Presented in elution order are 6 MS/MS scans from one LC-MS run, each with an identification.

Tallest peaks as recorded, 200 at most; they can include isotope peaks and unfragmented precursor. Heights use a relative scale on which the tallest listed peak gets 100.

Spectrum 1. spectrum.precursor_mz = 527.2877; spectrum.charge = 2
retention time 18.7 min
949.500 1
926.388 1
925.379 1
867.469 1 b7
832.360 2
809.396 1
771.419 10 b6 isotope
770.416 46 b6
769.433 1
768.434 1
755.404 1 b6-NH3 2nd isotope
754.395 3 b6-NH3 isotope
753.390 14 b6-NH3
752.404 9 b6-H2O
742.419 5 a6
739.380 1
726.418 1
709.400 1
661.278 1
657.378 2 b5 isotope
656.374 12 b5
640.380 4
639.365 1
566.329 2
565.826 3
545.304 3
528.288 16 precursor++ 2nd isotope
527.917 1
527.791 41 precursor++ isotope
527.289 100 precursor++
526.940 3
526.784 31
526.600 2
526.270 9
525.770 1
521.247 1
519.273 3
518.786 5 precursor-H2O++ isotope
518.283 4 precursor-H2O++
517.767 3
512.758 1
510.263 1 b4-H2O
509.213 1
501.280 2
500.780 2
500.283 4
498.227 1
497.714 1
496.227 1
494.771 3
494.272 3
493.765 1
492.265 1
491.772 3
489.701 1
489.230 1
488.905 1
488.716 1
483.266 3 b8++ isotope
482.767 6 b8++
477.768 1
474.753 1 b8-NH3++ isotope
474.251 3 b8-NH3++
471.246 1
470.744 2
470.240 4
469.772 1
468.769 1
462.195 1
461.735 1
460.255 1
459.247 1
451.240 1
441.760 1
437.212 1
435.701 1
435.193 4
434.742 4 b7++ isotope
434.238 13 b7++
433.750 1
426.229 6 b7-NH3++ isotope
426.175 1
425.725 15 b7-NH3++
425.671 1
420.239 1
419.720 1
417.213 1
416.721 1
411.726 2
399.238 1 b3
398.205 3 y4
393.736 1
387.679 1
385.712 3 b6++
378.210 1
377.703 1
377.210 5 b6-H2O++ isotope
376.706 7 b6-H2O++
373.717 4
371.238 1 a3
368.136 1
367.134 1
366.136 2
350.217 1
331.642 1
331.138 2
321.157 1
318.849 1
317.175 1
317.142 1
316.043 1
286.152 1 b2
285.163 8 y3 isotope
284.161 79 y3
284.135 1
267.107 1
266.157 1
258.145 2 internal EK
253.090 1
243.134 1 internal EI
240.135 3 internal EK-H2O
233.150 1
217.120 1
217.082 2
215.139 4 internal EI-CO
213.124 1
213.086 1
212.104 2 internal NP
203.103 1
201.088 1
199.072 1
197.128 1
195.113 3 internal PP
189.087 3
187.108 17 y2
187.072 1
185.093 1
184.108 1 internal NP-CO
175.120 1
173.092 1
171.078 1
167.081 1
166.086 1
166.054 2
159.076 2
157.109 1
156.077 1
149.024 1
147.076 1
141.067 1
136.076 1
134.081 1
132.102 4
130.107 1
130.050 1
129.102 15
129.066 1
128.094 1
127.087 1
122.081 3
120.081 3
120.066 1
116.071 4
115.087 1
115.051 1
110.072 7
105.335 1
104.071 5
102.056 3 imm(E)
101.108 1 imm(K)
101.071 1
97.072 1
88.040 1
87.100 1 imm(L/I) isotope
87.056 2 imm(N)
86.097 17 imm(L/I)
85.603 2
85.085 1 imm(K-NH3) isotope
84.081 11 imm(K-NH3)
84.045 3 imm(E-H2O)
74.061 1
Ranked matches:
- REIEKNPPA (90%)
Share of listed intensity explained: 69%; Source protein: RNA-binding protein 12 (RBM12, Q9NTZ6)

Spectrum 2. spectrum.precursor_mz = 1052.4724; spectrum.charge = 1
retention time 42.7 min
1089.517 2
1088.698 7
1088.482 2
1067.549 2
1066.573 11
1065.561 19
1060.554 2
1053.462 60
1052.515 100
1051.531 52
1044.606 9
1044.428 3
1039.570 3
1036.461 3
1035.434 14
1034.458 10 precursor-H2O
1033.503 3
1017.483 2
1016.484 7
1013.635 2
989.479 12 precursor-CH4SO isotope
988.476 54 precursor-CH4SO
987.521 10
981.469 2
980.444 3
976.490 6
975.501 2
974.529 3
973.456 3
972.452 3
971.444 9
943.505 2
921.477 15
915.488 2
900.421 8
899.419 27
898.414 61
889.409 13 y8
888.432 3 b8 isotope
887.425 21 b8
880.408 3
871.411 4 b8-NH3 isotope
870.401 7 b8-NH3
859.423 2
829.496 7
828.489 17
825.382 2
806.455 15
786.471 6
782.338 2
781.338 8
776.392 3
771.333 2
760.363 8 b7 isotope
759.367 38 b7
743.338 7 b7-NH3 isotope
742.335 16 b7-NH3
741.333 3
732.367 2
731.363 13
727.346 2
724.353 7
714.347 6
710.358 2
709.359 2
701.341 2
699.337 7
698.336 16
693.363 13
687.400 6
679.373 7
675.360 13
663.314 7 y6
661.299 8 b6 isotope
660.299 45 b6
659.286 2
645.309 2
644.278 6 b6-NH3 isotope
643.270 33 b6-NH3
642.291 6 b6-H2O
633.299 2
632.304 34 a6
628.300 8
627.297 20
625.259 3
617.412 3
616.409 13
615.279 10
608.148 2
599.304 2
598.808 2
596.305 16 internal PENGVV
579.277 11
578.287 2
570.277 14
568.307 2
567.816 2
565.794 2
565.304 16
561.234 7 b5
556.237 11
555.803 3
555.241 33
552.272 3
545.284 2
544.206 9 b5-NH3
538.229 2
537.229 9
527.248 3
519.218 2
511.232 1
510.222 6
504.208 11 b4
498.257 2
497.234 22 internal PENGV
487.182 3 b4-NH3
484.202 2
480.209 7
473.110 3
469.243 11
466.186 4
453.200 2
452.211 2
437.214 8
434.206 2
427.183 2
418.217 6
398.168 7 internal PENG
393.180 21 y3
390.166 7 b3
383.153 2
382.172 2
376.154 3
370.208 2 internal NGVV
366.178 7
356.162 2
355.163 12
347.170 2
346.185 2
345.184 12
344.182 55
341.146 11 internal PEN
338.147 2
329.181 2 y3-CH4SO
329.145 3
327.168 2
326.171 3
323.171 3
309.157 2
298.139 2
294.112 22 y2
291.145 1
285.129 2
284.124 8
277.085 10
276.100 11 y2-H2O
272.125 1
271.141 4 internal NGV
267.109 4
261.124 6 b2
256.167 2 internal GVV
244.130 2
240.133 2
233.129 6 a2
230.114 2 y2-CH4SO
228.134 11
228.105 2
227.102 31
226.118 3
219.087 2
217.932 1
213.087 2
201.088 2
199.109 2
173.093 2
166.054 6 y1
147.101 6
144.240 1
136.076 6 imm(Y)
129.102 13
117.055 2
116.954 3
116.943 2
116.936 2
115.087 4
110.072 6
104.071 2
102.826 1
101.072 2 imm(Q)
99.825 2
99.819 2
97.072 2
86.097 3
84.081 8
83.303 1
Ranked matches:
- YPENGVVQM(+15.99) (99%)
Share of listed intensity explained: 31%; Source protein: E3 ubiquitin-protein ligase UHRF1 (UHRF1, Q96T88)

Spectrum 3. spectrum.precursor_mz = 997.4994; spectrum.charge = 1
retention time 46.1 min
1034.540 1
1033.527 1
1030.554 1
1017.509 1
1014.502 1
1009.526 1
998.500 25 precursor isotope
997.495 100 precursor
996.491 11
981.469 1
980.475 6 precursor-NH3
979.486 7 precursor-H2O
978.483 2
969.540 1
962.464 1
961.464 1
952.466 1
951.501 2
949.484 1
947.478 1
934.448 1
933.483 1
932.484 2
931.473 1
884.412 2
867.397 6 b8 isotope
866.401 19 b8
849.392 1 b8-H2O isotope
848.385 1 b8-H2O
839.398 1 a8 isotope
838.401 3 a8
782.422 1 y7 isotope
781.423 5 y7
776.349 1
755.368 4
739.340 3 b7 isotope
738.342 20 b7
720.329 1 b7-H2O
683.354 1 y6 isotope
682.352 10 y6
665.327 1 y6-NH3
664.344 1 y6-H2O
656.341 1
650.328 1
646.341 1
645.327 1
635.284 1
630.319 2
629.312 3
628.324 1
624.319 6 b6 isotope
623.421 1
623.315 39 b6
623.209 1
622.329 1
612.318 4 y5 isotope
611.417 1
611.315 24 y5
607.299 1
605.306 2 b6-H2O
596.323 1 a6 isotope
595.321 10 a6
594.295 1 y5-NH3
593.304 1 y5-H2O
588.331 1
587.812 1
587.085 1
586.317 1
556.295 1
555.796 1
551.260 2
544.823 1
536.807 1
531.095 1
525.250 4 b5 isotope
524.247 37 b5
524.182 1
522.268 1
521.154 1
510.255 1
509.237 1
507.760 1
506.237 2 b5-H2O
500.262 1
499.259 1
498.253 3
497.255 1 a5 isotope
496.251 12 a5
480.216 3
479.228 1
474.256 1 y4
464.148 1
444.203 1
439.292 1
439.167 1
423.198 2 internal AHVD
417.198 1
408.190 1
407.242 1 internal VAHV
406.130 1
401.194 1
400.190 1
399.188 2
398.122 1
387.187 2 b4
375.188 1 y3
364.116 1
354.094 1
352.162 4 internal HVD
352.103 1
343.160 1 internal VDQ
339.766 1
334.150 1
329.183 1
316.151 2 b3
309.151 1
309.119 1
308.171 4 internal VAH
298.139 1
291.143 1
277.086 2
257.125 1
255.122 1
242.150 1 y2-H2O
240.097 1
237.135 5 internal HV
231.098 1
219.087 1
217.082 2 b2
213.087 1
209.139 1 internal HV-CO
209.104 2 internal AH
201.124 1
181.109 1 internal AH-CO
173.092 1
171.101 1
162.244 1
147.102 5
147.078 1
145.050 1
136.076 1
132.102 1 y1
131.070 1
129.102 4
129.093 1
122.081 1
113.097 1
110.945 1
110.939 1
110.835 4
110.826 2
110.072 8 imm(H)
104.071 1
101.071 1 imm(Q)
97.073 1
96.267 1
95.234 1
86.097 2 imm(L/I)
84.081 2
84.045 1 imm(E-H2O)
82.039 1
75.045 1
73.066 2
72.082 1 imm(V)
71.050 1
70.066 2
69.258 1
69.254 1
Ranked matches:
- SEVAHVDQL (99%)
Share of listed intensity explained: 78%; Source protein: Histone-lysine N-methyltransferase SETDB1 (SETDB1, Q15047)

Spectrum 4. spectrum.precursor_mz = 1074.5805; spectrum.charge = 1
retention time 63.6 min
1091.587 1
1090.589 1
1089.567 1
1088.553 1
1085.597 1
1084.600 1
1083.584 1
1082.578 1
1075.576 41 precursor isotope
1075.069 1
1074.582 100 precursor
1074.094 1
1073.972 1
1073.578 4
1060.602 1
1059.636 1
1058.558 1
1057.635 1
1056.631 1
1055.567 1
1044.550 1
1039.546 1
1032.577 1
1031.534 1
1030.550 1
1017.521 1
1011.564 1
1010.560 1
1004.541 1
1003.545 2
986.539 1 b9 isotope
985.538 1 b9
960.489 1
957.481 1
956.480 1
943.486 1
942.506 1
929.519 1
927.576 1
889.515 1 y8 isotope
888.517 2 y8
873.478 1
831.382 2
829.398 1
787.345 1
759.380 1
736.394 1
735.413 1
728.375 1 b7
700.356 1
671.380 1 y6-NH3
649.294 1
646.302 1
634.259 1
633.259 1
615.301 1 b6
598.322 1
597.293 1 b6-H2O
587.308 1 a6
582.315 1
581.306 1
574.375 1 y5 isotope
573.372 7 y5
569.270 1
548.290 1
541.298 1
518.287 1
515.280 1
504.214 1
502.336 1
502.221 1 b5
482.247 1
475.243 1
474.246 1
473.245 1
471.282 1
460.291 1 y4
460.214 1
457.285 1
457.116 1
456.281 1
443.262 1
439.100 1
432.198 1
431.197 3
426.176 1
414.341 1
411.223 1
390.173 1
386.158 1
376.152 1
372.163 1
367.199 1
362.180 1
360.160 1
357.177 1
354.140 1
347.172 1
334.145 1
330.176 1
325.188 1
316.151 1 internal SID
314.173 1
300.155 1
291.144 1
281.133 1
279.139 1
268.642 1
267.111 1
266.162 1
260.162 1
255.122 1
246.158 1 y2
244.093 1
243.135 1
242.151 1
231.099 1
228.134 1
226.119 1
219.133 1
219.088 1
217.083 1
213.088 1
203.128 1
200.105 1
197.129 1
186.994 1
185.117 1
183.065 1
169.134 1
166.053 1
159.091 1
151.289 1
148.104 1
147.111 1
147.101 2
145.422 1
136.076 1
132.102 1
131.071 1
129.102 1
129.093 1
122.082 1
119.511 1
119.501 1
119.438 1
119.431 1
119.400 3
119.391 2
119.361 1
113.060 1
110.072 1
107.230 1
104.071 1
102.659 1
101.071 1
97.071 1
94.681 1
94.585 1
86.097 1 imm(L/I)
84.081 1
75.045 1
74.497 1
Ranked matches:
- GESIDIITRA (95%)
Share of listed intensity explained: 73%; Source protein: DNA damage-binding protein 1 (DDB1, Q16531)

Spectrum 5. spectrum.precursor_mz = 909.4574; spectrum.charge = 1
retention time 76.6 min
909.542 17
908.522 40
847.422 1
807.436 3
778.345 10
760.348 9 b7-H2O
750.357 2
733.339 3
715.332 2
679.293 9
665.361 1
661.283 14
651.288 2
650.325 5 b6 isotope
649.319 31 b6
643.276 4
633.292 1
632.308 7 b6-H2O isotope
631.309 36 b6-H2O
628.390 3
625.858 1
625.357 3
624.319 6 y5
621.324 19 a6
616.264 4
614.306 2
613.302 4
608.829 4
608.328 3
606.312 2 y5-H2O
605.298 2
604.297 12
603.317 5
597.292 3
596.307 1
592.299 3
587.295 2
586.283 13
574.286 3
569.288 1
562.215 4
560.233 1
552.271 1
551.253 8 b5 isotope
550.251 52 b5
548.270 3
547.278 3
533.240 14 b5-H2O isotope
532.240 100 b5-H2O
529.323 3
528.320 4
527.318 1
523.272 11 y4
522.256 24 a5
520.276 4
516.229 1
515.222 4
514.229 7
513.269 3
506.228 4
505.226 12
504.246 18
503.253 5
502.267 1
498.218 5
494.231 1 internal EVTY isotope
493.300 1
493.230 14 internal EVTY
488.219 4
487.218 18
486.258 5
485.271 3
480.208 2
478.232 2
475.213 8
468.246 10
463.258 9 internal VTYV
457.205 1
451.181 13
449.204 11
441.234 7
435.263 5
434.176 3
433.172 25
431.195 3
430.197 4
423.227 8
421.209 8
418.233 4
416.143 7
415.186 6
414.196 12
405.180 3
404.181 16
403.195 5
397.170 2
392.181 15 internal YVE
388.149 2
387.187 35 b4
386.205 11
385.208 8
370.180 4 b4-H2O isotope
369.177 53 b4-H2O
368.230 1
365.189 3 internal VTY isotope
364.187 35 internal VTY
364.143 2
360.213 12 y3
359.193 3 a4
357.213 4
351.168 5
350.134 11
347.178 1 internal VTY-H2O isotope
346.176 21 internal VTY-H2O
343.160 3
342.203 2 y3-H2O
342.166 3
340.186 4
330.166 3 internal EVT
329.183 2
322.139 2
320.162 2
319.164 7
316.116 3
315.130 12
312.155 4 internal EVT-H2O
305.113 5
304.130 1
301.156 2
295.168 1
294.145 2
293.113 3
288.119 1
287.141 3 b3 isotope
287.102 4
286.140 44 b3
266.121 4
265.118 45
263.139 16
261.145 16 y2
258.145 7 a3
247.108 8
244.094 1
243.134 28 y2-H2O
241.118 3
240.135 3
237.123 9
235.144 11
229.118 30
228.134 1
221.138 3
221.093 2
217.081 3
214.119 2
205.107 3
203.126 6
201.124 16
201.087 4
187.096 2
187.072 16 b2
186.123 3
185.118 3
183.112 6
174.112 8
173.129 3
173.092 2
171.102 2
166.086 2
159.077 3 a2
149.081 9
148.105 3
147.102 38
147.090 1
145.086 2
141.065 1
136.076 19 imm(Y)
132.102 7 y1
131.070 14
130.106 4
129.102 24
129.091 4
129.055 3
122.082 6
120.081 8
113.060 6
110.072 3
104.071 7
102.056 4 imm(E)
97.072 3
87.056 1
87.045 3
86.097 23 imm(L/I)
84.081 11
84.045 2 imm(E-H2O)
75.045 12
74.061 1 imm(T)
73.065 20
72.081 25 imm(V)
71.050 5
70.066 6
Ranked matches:
- GEVTYVEL (95%)
Share of listed intensity explained: 44%

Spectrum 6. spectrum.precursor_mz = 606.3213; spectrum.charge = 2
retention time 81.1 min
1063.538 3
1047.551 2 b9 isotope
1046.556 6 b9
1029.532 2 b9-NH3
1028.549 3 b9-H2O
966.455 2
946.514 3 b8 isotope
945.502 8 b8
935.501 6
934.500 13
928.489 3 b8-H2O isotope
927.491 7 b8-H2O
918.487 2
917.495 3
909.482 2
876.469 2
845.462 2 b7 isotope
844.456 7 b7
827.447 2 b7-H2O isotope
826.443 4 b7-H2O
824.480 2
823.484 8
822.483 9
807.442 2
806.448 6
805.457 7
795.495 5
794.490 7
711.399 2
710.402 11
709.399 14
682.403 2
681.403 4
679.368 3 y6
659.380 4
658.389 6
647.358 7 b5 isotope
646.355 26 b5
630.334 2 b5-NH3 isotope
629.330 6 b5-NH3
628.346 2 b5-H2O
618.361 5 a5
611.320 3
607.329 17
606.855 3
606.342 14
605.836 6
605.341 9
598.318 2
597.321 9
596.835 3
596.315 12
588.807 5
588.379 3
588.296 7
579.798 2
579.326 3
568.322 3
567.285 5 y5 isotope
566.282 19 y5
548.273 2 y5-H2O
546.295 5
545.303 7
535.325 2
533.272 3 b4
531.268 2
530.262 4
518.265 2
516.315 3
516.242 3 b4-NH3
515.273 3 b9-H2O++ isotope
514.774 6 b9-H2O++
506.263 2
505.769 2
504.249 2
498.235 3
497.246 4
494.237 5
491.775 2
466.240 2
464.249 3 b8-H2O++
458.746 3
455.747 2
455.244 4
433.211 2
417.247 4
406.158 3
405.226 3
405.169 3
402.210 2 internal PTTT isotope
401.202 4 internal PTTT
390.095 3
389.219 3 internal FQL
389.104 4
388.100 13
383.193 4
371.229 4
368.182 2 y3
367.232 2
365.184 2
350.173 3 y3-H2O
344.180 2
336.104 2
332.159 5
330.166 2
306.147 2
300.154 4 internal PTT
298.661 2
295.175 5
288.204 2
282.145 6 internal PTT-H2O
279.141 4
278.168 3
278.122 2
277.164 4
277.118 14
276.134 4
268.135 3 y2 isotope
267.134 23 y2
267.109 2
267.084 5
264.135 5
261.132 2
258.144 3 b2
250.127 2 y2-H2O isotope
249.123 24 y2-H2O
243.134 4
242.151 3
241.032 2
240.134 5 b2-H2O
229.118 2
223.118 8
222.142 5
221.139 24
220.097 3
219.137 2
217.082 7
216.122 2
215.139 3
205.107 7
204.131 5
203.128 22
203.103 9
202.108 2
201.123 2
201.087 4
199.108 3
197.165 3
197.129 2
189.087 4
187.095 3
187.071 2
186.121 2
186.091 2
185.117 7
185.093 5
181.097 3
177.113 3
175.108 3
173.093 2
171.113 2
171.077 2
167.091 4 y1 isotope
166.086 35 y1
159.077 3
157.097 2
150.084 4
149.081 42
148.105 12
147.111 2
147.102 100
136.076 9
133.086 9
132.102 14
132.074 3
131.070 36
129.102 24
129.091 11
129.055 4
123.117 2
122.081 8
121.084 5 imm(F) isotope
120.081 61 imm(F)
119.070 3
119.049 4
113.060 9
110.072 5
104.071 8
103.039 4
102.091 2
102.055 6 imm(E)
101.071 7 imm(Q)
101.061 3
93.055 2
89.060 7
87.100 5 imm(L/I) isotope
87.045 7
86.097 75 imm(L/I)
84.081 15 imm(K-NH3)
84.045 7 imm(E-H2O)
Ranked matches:
- KEFQLPTTTF (99%)
Share of listed intensity explained: 33%; Source protein: 2-oxoglutarate dehydrogenase-like, mitochondrial (OGDHL, Q9ULD0)

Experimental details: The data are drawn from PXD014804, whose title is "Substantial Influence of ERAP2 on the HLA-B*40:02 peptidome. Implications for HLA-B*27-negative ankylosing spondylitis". Organism: Homo sapiens. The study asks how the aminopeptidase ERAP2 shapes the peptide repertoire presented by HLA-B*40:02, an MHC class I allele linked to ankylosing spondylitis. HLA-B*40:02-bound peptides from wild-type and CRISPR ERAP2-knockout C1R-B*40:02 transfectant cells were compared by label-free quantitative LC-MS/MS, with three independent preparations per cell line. The sample: strain: HMy2.C1R transfected with HLA-B*40:02; material: B lymphoblastoid cells; extract: HLA class I-bound peptides (W6/32 immunoaffinity, acid elution). The samples were not digested with a protease. Peptides were fragmented with HCD and the spectra were recorded on Q Exactive.